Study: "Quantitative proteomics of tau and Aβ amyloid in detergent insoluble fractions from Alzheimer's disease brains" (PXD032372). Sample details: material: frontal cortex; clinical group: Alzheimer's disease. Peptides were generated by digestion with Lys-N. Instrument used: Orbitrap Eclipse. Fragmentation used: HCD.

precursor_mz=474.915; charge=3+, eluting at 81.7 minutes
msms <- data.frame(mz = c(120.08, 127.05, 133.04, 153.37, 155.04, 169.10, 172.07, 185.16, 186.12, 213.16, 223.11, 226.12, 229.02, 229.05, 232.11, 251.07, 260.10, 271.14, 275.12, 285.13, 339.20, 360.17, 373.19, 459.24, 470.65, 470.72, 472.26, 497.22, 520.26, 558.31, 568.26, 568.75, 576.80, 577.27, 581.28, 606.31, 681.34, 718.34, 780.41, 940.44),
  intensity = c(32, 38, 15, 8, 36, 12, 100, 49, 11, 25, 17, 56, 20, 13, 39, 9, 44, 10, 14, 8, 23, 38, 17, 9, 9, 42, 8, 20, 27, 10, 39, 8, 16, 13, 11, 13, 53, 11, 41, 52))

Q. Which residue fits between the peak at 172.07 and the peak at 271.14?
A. The residue mass of valine (V) is 99.07, which matches the gap of 99.07.

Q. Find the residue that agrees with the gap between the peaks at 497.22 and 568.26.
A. They sit 71.04 apart, and that matches alanine (A) (residue mass 71.04).

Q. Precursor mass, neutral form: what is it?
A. Subtract 1.00728 from the m/z and multiply the result by 3: 1421.723 Da.

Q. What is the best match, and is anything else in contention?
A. GNVLVC(+57.02)VLAHHFG, 0.99

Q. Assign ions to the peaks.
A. 120.08 imm(F); 133.04 imm(C(cam)); 155.04 b2-17; 172.07 b2; 185.16 internal-VL-28; 213.16 internal-VL; 223.11 y2; 232.11 internal-VC(+57.02)-28; 260.10 internal-VC(+57.02); 271.14 b3; 275.12 internal-HH; 285.13 internal-HF; 360.17 y3; 373.19 internal-LVC(+57.02); 459.24 internal-LAHH; 470.72 y8^2+; 472.26 internal-VLVC(+57.02); 497.22 y4; 520.26 y9^2+; 568.26 y5; 576.80 y10^2+; 681.34 y6; 780.41 y7; 940.44 y8

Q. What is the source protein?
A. Hemoglobin subunit beta (HBB, P68871), residues 108 to 120.

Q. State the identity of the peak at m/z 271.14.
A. m/z 271.14 is b3: the first 3 residues (GNV), charge 1+.

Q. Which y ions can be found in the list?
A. y2, y3, y4, y5, y6, y7, y8, y9 and y10.